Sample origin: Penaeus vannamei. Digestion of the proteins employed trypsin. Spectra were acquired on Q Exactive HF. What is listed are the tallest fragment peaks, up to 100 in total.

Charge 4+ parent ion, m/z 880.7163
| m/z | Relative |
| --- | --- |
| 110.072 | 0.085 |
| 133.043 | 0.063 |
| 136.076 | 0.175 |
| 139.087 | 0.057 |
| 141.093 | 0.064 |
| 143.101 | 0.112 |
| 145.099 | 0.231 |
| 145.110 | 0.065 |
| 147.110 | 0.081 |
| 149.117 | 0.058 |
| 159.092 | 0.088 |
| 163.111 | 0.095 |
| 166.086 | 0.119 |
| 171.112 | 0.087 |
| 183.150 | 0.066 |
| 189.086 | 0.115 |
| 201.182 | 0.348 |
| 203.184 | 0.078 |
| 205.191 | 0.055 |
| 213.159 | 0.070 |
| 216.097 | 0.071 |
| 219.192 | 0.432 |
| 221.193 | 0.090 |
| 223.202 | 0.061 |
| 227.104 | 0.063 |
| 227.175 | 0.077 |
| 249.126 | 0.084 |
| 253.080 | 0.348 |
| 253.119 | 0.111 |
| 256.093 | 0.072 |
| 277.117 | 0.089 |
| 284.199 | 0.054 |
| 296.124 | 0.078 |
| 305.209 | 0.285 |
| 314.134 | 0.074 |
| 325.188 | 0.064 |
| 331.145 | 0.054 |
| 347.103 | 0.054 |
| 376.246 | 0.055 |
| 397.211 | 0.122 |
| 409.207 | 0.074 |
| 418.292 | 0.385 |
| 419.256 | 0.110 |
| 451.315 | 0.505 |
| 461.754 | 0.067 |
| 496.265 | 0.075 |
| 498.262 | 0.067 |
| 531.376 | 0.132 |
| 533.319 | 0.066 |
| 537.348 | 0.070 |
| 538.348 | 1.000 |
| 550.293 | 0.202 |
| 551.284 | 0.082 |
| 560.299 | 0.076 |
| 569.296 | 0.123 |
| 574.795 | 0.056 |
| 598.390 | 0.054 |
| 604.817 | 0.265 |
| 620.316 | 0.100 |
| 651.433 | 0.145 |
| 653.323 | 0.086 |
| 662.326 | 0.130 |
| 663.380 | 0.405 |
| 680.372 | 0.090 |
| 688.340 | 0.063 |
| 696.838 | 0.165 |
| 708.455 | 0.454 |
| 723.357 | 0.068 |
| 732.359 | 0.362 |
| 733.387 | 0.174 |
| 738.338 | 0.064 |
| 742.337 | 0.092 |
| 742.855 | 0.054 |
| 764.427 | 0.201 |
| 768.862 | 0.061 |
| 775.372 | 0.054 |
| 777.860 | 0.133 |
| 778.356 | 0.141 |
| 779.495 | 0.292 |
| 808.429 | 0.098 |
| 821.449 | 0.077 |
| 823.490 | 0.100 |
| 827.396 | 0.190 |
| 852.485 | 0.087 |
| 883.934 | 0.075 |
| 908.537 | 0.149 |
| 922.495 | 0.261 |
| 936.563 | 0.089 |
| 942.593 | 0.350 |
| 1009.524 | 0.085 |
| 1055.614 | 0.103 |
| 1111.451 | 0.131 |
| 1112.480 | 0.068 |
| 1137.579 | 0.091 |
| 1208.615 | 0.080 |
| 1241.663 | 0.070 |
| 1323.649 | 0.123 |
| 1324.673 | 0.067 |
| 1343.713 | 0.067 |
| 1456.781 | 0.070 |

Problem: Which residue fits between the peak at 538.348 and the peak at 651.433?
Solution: With a residue mass of 113.084, leucine or isoleucine (L/I) matches the gap of 113.085.

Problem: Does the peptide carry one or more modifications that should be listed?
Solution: Yes, namely an iTRAQ 8-plex tag on the N-terminus, carbamidomethylation on C11 and an iTRAQ 8-plex tag on K29.

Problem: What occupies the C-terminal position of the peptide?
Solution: K, lysine.

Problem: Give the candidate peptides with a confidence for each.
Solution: [+304.2054]-NMITGTSQADC[+57.0215]AVLIVAAGTGEFEAGISK[+304.2054], confident, 99%

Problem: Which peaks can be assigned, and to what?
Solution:
ion	m/z
y(2)	538.35
y(1)	451.32
y(4)	708.46
b(3)	663.38
y(5)	779.50
b(6)	922.50
b(2)	550.29
b(4)	764.43
y(6)	908.54
y(3)	651.43
b(10)	1323.65
b(1)	419.26
y(7)	1055.61
b(8)	1137.58
b(7)	1009.52
b(9)	1208.62
b(5)	821.45
int. GTG	216.10
y(9)	1241.66
immonium C(cam)	133.04
int. ADC[+57.0215]	347.10
int. C[+57.0215]AV	331.15
int. AVL	284.20

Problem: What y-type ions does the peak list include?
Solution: y1, y2, y3, y4, y5, y6, y7 and y9.

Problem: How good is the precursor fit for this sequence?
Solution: The calculated m/z is 880.7125, so the error is +4.3 ppm.